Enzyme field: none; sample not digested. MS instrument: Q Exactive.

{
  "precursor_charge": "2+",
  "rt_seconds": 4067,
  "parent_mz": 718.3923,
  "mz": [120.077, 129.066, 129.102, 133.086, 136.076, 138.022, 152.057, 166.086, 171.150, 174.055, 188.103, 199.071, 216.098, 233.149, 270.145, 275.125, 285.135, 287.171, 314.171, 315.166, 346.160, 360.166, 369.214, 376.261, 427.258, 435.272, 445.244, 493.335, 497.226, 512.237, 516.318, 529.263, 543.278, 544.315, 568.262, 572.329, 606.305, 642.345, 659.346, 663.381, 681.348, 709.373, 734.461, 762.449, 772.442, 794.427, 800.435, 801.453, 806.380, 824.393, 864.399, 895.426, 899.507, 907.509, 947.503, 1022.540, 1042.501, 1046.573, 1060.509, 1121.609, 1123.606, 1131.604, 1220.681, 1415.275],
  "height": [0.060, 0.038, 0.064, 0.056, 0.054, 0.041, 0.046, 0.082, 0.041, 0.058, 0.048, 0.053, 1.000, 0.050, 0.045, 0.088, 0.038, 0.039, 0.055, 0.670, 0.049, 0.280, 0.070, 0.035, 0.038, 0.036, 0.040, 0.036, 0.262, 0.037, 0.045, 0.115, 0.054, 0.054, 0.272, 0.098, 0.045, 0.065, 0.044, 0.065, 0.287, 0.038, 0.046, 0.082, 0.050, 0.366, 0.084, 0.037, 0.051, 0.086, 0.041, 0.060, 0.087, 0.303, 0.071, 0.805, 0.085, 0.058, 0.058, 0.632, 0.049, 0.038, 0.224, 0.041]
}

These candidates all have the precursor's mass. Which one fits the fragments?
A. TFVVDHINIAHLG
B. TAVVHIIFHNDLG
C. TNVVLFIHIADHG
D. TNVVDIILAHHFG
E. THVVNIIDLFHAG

D = TNVVDIILAHHFG.

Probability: 99%
What each peak is:
360.166 y(3)
497.226 y(4)
568.262 y(5)
681.348 y(6)
794.427 y(7)
907.509 y(8)
1022.540 y(9)
1121.609 y(10)
1220.681 y(11)
216.098 b(2)
315.166 b(3)
529.263 b(5)
642.345 b(6)
659.346 y(12)-17^2+
199.071 b(2)-17
512.237 b(5)-17
188.103 a(2)
287.171 a(3)
275.125 internal HH
285.135 internal HF
314.171 internal VVD
346.160 internal AHH
427.258 internal VVDI
435.272 internal ILAH